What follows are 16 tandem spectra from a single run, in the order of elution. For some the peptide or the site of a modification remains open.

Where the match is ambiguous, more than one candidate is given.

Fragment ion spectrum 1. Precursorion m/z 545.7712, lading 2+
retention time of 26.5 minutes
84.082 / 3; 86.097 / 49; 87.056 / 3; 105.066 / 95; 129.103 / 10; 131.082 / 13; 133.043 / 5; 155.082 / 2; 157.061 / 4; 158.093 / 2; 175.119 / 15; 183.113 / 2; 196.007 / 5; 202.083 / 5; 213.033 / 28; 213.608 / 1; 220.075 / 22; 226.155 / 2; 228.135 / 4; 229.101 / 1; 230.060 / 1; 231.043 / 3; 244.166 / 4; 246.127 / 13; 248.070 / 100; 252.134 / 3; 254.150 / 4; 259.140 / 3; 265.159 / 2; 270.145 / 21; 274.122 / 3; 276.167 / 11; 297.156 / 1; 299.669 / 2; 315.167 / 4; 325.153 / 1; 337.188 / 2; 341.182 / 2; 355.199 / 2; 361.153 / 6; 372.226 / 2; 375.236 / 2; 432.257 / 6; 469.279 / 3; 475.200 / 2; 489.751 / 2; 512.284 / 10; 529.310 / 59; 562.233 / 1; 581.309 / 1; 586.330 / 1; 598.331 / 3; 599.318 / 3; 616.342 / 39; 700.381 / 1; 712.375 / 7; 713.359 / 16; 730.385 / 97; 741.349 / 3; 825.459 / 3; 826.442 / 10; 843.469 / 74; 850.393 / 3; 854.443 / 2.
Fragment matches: 175.119 = y1+, 276.167 = y2+, 375.236 = y3+, 432.257 = y4+, 529.310 = y5+, 265.159 = y5++, 616.342 = y6+, 730.385 = y7+, 843.469 = y8+, 248.070 = b2+, 361.153 = b3+, 475.200 = b4+, 562.233 = b5+, 158.093 = y1-NH3+, 259.140 = y2-NH3+, 512.284 = y5-NH3+, 598.331 = y6-H2O+, 599.318 = y6-NH3+, 299.669 = y6-H2O++, 712.375 = y7-H2O+, 713.359 = y7-NH3+, 825.459 = y8-H2O+, 826.442 = y8-NH3+, 230.060 = b2-H2O+, 220.075 = a2+, 155.082 = int(PG), 202.083 = int(NS), 228.135 = int(IN), 246.127 = int(C(+57.02)I-CO), 254.150 = int(PGV), 274.122 = int(C(+57.02)I), 297.156 = int(INS-H2O), 315.167 = int(INS), 341.182 = int(SPGV), 355.199 = int(PGVT), 86.097 = immonium L/I, 87.056 = immonium N, 133.043 = immonium C(cam)
First choice: SC(+57.02)INSPGVTR, 75% or something else, 25%
Precursor neutral mass: 1089.528 Da

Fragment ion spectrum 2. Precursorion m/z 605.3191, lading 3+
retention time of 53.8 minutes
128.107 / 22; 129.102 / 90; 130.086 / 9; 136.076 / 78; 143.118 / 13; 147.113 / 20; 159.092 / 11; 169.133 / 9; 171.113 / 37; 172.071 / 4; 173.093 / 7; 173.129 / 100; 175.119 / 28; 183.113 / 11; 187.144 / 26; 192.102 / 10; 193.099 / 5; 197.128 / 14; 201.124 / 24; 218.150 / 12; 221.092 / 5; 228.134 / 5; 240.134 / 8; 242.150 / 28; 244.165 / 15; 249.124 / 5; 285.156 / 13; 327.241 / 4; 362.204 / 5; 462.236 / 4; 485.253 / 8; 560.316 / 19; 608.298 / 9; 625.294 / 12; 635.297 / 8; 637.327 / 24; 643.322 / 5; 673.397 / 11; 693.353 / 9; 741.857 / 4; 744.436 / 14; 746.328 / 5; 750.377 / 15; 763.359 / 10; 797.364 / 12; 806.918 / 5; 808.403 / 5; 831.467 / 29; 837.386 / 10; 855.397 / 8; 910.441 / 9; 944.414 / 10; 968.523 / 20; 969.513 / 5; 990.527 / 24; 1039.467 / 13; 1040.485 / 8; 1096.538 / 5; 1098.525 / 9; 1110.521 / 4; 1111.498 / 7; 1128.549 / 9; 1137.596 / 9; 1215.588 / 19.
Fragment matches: 175.119 = y1+, 560.316 = y5+, 673.397 = y6+, 744.436 = y7+, 831.467 = y8+, 968.523 = y9+, 1128.549 = y10+, 1215.588 = y11+, 608.298 = y11++, 693.353 = y13++, 750.377 = y14++, 806.918 = y15++, 201.124 = b2+, 741.857 = y14-NH3++, 183.113 = b2-H2O+, 173.129 = a2+, 285.156 = int(ING)
First choice: VTINGLSC(+57.02)HSAISQLGR as its M+1 isotope, 99%
Share of listed intensity explained: 34%; Precursor neutral mass: 1812.935 Da (M+1 peak)

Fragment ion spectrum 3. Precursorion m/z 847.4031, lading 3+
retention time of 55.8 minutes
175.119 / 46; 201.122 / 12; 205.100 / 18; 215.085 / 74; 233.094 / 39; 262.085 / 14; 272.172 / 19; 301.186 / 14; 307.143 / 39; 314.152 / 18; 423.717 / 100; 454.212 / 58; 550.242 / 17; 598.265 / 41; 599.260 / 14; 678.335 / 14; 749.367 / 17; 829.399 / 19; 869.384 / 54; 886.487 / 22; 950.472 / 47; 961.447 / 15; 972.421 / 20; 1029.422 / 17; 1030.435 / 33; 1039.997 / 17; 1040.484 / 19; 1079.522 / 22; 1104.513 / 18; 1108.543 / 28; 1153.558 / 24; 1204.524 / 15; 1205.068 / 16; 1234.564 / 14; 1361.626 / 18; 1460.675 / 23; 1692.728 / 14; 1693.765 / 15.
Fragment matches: 175.119 = y1+, 550.242 = y4+, 678.335 = y5+, 749.367 = y6+, 423.717 = y7++, 961.447 = y8+, 1039.997 = y17++, 1153.558 = y19++, 233.094 = b2+, 1204.524 = b10+, 829.399 = y7-NH3+, 215.085 = b2-H2O+, 314.152 = b3-H2O+, 205.100 = a2+, 201.122 = int(TV), 262.085 = int(TC(+57.02))
First choice: MTVQTC(+57.02)DRPDLIFDPAKNTC(+57.02)R as its M+2 isotope, 90%
Share of listed intensity explained: 45%; Precursor neutral mass: 2539.187 Da (M+2 peak)

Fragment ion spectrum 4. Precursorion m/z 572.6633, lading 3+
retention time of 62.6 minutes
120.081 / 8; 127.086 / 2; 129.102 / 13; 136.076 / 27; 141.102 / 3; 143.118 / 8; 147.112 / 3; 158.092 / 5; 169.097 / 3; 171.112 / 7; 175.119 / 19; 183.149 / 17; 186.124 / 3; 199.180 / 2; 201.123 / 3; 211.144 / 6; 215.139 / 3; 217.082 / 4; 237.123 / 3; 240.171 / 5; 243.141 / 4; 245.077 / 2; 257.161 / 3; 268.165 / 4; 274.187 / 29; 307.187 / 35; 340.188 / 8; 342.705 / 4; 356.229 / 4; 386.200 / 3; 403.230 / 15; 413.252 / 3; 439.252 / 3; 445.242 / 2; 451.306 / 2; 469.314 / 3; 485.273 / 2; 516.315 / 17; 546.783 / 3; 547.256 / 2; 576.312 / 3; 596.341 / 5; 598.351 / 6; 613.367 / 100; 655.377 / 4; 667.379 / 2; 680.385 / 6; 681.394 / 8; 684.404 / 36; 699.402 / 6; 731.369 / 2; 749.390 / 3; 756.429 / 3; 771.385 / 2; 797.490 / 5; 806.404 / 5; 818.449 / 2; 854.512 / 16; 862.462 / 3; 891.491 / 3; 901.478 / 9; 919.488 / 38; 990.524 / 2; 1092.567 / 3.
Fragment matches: -
First choice: unassigned
Precursor neutral mass: 1714.968 Da

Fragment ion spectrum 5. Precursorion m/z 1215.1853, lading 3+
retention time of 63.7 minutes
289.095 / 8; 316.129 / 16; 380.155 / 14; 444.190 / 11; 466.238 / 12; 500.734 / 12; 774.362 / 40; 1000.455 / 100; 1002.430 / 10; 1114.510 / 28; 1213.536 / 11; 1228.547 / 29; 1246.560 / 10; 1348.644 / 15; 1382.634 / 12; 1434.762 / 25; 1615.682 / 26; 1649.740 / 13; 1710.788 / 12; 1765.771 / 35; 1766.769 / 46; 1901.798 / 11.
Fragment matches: 466.238 = y3+, 774.362 = y6+, 1000.455 = y8+, 500.734 = y8++, 1114.510 = y9+, 1228.547 = y10+, 1901.798 = y16+, 316.129 = b2+, 444.190 = b3+, 289.095 = int(QC(+57.02))
First choice: WEQC(+57.02)YLSADVM(+15.99)KDVGDDAWENNPEGNHYQR as its M+1 isotope, 85% or something else, 15%
Share of listed intensity explained: 54%; Precursor neutral mass: 3642.534 Da (M+1 peak)

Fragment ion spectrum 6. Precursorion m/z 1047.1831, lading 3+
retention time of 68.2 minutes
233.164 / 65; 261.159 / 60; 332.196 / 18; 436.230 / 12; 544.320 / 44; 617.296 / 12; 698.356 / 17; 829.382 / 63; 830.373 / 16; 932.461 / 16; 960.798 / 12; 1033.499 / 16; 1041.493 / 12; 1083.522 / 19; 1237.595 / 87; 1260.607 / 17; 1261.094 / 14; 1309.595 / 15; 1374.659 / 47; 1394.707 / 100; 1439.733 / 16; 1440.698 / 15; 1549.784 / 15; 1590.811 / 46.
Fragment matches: 544.320 = y5+, 932.461 = y8+, 1033.499 = y9+, 1237.595 = y11+, 1374.659 = y12+, 1083.522 = y19++, 1261.094 = y23++, 261.159 = b2+, 332.196 = b3+, 1394.707 = b13+, 233.164 = a2+, 1041.493 = precursor-NH3+++
First choice: FLATADAGNIKQ(+0.98)YTAAQHGFTWSDNAIAR, 40% or FLATADAGNIKQYTAAQHGFTWSDNAIAR as its M+1 isotope, 20% or FLATADAGNIKQYTAAQ(+0.98)HGFTWSDNAIAR, 20% or FLATADAGN(+0.98)IKQYTAAQHGFTWSDNAIAR, 5% or something else, 15%
Precursor neutral mass: 3138.527 Da

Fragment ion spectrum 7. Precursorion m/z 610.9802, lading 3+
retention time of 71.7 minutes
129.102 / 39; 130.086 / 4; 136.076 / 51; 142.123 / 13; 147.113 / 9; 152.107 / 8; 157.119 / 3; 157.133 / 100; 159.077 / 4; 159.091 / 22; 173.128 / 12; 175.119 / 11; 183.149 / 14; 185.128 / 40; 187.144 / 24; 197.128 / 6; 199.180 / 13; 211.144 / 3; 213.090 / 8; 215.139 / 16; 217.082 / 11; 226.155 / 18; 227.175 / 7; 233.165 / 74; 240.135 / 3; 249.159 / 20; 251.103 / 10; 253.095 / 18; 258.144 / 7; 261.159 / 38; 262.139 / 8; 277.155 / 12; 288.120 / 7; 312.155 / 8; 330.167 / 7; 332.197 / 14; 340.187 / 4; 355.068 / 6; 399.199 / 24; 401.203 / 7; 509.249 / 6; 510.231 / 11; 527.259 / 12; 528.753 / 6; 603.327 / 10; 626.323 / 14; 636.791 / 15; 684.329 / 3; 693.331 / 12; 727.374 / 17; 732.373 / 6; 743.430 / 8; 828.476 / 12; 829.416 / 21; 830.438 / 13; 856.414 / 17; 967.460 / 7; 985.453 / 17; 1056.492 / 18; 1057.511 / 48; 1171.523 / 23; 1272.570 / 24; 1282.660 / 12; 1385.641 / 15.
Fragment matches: 175.119 = y1+, 603.327 = y4+, 732.373 = y5+, 829.416 = y6+, 1057.511 = y8+, 1282.660 = y10+, 215.139 = b2+, 197.128 = b2-H2O+, 187.144 = a2+, 159.091 = immonium W
First choice: LTWM(+15.99)PKPMPELWER as its M+1 isotope, 50% or LTW(+15.99)MPKPMPELWER as its M+1 isotope, 40%
Precursor neutral mass: 1829.919 Da (M+1 peak)

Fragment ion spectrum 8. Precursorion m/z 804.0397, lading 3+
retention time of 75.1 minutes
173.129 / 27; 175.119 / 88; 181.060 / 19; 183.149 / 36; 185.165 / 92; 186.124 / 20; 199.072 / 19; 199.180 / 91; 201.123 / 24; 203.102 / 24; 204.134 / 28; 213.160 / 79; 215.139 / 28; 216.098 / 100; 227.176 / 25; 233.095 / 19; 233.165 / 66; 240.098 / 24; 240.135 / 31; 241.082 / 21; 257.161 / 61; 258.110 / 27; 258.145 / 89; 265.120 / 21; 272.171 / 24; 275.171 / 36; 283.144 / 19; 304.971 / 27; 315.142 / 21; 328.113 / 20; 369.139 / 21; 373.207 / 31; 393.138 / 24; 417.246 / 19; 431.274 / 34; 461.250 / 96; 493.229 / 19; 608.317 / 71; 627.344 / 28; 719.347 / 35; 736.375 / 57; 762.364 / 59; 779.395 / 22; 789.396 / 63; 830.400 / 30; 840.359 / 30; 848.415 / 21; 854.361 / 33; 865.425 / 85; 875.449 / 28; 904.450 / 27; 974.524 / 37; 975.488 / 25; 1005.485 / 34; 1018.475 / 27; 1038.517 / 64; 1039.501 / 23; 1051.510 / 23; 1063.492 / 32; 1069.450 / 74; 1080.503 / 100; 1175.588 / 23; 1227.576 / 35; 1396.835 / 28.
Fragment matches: 275.171 = y2+, 461.250 = y3+, 608.317 = y4+, 736.375 = y5+, 865.425 = y6+, 1080.503 = y8+, 1227.576 = y9+, 216.098 = b2+, 840.359 = b6+, 1069.450 = b9+, 257.161 = y2-H2O+, 258.145 = y2-NH3+, 719.347 = y5-NH3+, 1063.492 = y8-NH3+, 199.072 = b2-NH3+, 393.138 = int(YGGD)
First choice: SQKWM(+15.99)YGGDLFSQEQFWQK as its M+1 isotope, 90% or SQKW(+15.99)MYGGDLFSQEQFWQK as its M+1 isotope, 5%
Share of listed intensity explained: 37%; Precursor neutral mass: 2409.097 Da (M+1 peak)

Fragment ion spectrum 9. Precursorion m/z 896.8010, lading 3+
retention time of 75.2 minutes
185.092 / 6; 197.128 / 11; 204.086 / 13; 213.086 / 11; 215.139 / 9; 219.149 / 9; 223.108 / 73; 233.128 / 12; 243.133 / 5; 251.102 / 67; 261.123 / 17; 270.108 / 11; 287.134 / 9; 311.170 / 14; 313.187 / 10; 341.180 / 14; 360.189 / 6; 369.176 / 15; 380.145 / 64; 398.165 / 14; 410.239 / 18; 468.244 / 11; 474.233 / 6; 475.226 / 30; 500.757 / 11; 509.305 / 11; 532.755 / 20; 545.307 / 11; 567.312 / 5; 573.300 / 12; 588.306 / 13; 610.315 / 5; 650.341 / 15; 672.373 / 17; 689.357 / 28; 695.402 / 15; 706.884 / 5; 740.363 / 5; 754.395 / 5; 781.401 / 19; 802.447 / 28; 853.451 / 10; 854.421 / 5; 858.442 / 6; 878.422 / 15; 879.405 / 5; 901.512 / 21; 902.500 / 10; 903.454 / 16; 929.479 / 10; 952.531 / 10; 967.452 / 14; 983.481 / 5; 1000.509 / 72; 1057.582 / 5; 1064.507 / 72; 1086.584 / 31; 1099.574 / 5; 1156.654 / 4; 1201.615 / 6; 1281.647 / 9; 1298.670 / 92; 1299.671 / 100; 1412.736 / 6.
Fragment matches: 967.452 = y8+, 1064.507 = y9+, 532.755 = y9++, 261.123 = b2+, 360.189 = b3+, 474.233 = b4+, 573.300 = b5+, 672.373 = b6+, 858.442 = b7+, 929.479 = b8+, 1057.582 = b9+, 903.454 = y8-CH4SO+, 475.226 = y8-H2O++, 1000.509 = y9-CH4SO+, 500.757 = y9-CH4SO++, 1099.574 = y10-CH4SO+, 754.395 = b14-NH3++, 233.128 = a2+, 545.307 = a5+
First choice: YPVNVVWAKPDGVVVPPEYM(+15.99)GLNK as its M+1 isotope, 90%
Share of listed intensity explained: 28%; Precursor neutral mass: 2687.381 Da (M+1 peak)

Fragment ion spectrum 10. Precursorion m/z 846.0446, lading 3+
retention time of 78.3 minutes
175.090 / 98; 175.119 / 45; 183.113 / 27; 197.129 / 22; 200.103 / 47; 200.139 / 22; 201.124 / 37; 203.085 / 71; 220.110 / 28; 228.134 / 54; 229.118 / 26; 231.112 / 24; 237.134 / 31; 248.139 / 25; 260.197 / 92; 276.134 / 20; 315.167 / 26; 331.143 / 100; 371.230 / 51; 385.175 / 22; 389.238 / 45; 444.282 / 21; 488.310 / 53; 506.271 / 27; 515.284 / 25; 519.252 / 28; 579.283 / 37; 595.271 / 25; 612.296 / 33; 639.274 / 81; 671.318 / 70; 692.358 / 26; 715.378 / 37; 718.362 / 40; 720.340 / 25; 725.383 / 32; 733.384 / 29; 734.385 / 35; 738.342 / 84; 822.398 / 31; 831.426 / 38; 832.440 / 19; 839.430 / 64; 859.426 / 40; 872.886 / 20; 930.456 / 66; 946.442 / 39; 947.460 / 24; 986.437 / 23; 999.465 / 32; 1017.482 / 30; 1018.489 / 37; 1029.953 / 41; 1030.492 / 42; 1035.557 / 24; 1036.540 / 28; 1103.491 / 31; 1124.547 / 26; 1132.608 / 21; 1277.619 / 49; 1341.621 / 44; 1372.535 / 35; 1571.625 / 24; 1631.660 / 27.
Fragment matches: -
First choice: unknown
Precursor neutral mass: 2535.112 Da

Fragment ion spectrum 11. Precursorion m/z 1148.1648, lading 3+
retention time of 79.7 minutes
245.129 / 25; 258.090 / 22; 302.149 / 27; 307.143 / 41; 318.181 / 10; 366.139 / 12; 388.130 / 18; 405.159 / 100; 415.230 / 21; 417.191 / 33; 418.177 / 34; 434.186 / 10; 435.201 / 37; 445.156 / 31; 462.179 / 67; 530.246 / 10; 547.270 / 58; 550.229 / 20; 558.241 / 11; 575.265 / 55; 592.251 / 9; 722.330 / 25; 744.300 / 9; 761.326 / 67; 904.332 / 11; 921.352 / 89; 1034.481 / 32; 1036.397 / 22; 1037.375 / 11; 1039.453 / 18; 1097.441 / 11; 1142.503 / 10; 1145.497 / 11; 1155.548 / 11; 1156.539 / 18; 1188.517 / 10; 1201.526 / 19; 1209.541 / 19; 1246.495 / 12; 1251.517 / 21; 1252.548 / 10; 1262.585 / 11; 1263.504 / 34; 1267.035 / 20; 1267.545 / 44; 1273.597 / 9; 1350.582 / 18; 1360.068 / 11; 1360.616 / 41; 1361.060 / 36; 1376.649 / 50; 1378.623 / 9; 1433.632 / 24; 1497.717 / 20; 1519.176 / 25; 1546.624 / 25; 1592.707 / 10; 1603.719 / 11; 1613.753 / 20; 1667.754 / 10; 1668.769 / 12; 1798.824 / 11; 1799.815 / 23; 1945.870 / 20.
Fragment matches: 307.143 = y2+, 435.201 = y3+, 550.229 = y4+, 761.326 = y6+, 921.352 = y7+, 1036.397 = y8+, 1263.504 = y10+, 1546.624 = y13+, 1145.497 = y19++, 1209.541 = y20++, 1267.035 = y21++, 1360.068 = y22++, 1433.632 = y23++, 258.090 = b2+, 405.159 = b3+, 462.179 = b4+, 575.265 = b5+, 722.330 = b6+, 417.191 = y3-H2O+, 418.177 = y3-NH3+, 744.300 = y6-NH3+, 904.332 = y7-NH3+, 1246.495 = y10-NH3+, 434.186 = a4+, 547.270 = a5+, 245.129 = int(PF), 302.149 = int(PFG), 318.181 = int(FGL), 415.230 = int(PFGL), 1267.545 = y21++ isotope
First choice: C(+57.02)PFGLFWDQNVLTC(+57.02)RPADQVDC(+57.02)PNDQC(+57.02)K as its M+2 isotope, 85% or C(+57.02)PFGLFWDQ(+0.98)NVLTC(+57.02)RPADQVDC(+57.02)PNDQC(+57.02)K as its M+1 isotope, 5% or C(+57.02)PFGLFWDQN(+0.98)VLTC(+57.02)RPADQVDC(+57.02)PNDQC(+57.02)K as its M+1 isotope, 5%
Share of listed intensity explained: 62%; Precursor neutral mass: 3441.473 Da (M+2 peak)

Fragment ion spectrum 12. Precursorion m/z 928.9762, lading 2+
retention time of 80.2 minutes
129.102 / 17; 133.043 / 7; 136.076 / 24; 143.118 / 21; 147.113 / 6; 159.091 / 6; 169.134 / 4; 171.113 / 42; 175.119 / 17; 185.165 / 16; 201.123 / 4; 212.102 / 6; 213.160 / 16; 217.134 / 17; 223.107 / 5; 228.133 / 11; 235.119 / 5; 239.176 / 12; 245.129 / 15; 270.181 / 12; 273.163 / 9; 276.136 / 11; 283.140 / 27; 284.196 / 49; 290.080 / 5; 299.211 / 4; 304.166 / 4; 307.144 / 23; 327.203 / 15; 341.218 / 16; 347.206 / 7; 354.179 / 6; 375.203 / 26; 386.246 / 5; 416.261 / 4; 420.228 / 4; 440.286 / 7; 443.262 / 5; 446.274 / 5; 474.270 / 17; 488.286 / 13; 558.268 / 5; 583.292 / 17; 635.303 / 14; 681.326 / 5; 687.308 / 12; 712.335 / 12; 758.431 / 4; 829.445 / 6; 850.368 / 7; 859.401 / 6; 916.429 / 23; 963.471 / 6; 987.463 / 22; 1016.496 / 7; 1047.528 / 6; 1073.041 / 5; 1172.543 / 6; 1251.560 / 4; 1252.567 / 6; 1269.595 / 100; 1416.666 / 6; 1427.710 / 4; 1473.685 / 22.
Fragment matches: 147.113 = y1+, 307.144 = y2+, 420.228 = y3+, 583.292 = y4+, 712.335 = y5+, 859.401 = y6+, 916.429 = y7+, 987.463 = y8+, 558.268 = y9++, 1172.543 = y10+, 1269.595 = y11+, 635.303 = y11++, 1416.666 = y12+, 1473.685 = y13+, 171.113 = b2+, 284.196 = b3+, 440.286 = b5+, 129.102 = y1-H2O+, 1252.567 = y11-NH3+, 143.118 = a2+, 185.165 = int(VI-CO), 213.160 = int(VI), 217.134 = int(FP-CO), 245.129 = int(FP), 270.181 = int(IVG), 276.136 = int(AGF), 283.140 = int(PGQ), 304.166 = int(VGF), 354.179 = int(PGQA), 133.043 = immonium C(cam), 136.076 = immonium Y
First choice: AVIVGFPGQAGFEYLC(+57.02)K as its M+1 isotope, 99%
Share of listed intensity explained: 68%; Precursor neutral mass: 1855.938 Da (M+1 peak)

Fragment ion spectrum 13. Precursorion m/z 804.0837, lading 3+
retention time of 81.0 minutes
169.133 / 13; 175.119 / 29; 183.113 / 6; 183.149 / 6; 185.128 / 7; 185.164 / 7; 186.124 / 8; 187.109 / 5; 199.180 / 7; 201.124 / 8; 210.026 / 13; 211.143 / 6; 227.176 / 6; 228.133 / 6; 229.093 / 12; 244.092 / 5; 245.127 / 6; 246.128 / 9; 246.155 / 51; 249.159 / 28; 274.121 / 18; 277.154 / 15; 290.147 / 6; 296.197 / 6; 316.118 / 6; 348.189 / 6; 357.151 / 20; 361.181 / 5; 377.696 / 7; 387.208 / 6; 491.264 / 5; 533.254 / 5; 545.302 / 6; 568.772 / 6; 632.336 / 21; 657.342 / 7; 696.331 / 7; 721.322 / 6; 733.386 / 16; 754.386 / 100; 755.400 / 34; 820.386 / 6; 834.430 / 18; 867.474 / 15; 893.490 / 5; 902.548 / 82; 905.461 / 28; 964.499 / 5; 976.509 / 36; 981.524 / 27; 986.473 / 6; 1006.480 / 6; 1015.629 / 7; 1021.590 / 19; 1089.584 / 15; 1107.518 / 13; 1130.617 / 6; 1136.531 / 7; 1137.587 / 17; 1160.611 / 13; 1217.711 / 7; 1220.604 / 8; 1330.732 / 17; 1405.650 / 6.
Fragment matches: 175.119 = y1+, 246.155 = y2+, 361.181 = y3+, 545.302 = y5+, 632.336 = y6+, 733.386 = y7+, 834.430 = y8+, 905.461 = y9+, 976.509 = y10+, 1089.584 = y11+, 1160.611 = y12+, 229.093 = b2+, 357.151 = b3+, 696.331 = b6+, 1136.531 = b12+
First choice: NNQPLEGPSAGALAIAATTSLADAR as its M+1 isotope, 99%
Share of listed intensity explained: 31%; Precursor neutral mass: 2409.229 Da (M+1 peak)

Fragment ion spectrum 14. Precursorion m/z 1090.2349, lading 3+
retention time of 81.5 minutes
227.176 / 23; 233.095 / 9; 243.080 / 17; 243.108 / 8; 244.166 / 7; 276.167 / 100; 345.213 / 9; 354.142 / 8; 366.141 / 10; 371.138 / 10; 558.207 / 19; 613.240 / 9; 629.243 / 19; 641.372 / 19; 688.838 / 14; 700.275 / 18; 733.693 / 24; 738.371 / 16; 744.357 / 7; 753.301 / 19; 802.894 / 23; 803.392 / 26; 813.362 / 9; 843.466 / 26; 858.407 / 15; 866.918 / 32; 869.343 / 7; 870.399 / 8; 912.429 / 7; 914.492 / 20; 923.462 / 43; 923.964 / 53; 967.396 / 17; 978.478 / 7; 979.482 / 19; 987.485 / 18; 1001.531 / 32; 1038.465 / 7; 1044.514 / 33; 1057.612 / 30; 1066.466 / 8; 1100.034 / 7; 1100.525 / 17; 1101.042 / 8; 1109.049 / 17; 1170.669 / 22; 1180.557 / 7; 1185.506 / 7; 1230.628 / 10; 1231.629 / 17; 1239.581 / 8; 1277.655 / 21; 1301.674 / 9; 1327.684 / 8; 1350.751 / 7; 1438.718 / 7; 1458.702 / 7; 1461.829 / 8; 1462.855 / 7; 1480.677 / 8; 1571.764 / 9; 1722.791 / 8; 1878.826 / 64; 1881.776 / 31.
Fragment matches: 641.372 = y6+, 843.466 = y8+, 1057.612 = y10+, 1170.669 = y11+, 1461.829 = y13+, 1277.655 = y22++, 227.176 = b2+
First choice: ILADSNVFFNDFGLHDYKITITTPIQGAR as its M+2 isotope, 85% or something else, 15%
Share of listed intensity explained: 13%; Precursor neutral mass: 3267.683 Da (M+2 peak)

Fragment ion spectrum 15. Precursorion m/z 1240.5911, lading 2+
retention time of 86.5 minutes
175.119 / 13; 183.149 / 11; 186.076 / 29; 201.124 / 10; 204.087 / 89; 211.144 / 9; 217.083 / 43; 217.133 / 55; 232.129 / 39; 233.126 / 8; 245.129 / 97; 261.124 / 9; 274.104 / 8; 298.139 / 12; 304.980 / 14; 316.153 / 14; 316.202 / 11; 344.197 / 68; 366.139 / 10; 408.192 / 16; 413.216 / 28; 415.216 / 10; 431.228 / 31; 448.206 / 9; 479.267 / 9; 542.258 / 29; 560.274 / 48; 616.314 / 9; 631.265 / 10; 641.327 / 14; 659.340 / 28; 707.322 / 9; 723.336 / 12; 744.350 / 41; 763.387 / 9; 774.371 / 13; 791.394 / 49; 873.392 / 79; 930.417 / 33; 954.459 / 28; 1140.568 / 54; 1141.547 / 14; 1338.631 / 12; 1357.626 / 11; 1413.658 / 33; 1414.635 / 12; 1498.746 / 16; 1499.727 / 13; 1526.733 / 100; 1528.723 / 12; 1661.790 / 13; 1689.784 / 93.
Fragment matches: 232.129 = y2+, 448.206 = y4+, 791.394 = y7+, 954.459 = y8+, 631.265 = b6+, 744.350 = b7+, 873.392 = b8+, 930.417 = b9+, 1140.568 = b11+, 1413.658 = b14+, 707.322 = b14++, 1526.733 = b15+, 1689.784 = b16+, 774.371 = y7-NH3+, 1338.631 = b13-H2O+, 1498.746 = a15+, 183.149 = int(PI-CO), 201.124 = int(IS), 211.144 = int(PI), 217.083 = int(SE), 217.133 = int(PF-CO), 233.126 = int(YP-CO), 245.129 = int(PF), 261.124 = int(YP), 274.104 = int(SEG), 298.139 = int(VSE-H2O), 316.153 = int(VSE), 344.197 = int(PFV), 408.192 = int(YPF), 415.216 = int(VSEV), 431.228 = int(GIYP), 560.274 = int(PFVSE), 659.340 = int(PFVSEV)
First choice: TMHGGFLEGPISEGIYPFVSEVN, 90%
Mass error: -2.1 ppm; Share of listed intensity explained: 76%; Precursor neutral mass: 2479.168 Da

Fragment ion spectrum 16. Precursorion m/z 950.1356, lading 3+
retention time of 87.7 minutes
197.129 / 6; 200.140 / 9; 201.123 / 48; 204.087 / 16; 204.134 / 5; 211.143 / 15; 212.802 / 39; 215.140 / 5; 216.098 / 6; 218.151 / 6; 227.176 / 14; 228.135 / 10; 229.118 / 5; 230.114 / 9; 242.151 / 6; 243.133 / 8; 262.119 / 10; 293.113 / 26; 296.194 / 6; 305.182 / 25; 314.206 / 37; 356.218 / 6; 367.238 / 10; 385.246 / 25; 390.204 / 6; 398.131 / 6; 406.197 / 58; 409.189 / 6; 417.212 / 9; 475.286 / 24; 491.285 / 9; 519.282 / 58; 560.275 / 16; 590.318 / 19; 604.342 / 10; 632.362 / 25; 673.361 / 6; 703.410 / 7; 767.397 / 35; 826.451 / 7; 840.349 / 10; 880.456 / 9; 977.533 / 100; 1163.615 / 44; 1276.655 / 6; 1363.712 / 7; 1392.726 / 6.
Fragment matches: 218.151 = y2+, 305.182 = y3+, 475.286 = y5+, 767.397 = y7+, 977.533 = y9+, 1163.615 = y10+, 1392.726 = y12+, 201.123 = b2+, 314.206 = b3+, 385.246 = b4+, 200.140 = y2-H2O+, 296.194 = b3-H2O+, 367.238 = b4-H2O+, 211.143 = int(PL), 227.176 = int(IL), 230.114 = int(TQ), 293.113 = int(YE), 406.197 = int(LYE), 560.275 = int(PLYEG), 673.361 = int(PLYEGI)
First choice: SILAYAFQDN(+0.98)GQFTQWPLYEGISAK, 65% or SILAYAFQDNGQFTQWPLYEGISAK as its M+1 isotope, 15% or something else, 20%
Precursor neutral mass: 2847.385 Da

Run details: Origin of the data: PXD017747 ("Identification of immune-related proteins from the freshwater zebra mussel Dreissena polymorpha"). The sample material stems from Dreissena polymorpha. enzyme=trypsin. Recorded on Q Exactive HF.